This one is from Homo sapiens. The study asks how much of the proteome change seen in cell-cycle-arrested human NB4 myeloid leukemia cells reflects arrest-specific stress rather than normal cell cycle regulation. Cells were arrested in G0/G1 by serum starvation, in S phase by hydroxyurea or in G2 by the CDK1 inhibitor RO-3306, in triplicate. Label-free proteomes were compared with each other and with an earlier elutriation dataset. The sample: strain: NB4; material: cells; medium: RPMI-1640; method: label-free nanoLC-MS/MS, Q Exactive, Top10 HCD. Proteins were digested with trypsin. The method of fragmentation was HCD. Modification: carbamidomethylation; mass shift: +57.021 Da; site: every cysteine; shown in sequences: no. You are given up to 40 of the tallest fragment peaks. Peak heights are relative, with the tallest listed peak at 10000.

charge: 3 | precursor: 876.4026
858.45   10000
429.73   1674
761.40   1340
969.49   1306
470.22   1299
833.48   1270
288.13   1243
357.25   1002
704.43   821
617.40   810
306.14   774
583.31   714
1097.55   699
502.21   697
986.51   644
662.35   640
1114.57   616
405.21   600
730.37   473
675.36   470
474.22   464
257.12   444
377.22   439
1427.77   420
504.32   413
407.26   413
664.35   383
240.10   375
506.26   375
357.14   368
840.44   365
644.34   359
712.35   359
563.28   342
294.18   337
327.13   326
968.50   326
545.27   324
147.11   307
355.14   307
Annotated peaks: 147.11 (y1) | 257.12 (internal QQ) | 288.13 (b3-H2O) | 306.14 (b3) | 355.14 (internal PPC) | 357.25 (y3) | 377.22 (a4) | 405.21 (b4) | 429.73 (y7(2+)) | 502.21 (internal PPCF) | 504.32 (y4) | 506.26 (b5) | 545.27 (b6-H2O) | 563.28 (b6) | 644.34 (b7-H2O) | 662.35 (b7) | 664.35 (y5) | 712.35 (internal PPCFPL) | 761.40 (y6) | 858.45 (y7) | 969.49 (y8-NH3) | 986.51 (y8) | 1097.55 (y9-NH3) | 1114.57 (y9)
Rank 1: ASFVTGVN[+0.9840]CETSCVQQPPCFPLK
Match probability: 90%
Could also be: ASFVTGVNCETSCVQQPPCFPLK via the M+1 peak - 5%
Mods: deamidation on N8
Chemical formula: C113H175N29O37S3
Theoretical neutral mass: 2626.1866 Da
Error: -0.2 ppm
Backbone bonds with an ion: 13 of 22
Taxon: Homo sapiens
Neutral mass: 2626.186 Da